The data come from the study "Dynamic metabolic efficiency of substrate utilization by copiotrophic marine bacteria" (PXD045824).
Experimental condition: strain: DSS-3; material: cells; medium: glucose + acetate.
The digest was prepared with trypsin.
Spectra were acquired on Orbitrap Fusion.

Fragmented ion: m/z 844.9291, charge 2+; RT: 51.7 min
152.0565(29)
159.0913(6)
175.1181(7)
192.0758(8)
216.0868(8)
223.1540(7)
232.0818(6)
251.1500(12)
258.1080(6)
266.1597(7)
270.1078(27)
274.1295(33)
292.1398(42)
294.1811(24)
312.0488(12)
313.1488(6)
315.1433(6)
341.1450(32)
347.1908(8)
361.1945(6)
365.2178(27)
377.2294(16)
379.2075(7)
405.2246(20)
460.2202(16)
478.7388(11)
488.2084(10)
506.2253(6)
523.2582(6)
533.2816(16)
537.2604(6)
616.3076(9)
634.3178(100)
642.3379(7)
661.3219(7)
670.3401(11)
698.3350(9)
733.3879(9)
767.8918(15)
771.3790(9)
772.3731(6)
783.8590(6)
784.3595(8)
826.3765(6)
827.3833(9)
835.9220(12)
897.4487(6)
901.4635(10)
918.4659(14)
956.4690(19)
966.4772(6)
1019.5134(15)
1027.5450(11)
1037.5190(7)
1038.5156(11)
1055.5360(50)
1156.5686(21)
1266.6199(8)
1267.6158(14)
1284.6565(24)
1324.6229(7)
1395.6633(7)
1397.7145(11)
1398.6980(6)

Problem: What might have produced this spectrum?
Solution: GPHLQHTGQVPGDAFK
Probability correct: 99%
Other possibilities: none

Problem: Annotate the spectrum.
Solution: y6 at 634.3178, b10 at 1055.5360, b3 at 292.1398, b3-H2O at 274.1295, int(PGDA) at 341.1450, y3 at 365.2178, int(PGD) at 270.1078, y2 at 294.1811, y11 at 1156.5686, b4 at 405.2246, b9 at 956.4690, a4 at 377.2294, b5 at 533.2816, y14++ at 767.8918, y10 at 1019.5134, y12-NH3 at 1267.6158, y9 at 918.4659, int(HL) at 251.1500, prec-H2O++ at 835.9220, a10 at 1027.5450, b10-NH3 at 1038.5156, b9++ at 478.7388, y13 at 1397.7145, b6 at 670.3401, y7 at 733.3879, y6-H2O at 616.3076, b14++ at 698.3350, b7 at 771.3790, y12-H2O at 1266.6199, b14 at 1395.6633, int(HL-CO) at 223.1540, b10-H2O at 1037.5190, b13 at 1324.6229, int(HLQ) at 379.2075, y5 at 537.2604

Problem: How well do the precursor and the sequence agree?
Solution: With a calculated m/z of 844.9288, the error comes to +0.4 ppm.

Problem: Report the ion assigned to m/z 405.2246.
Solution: Ion: b4. m/z: 405.2246. Corresponds to the first 4 residues (GPHL), charge 1+.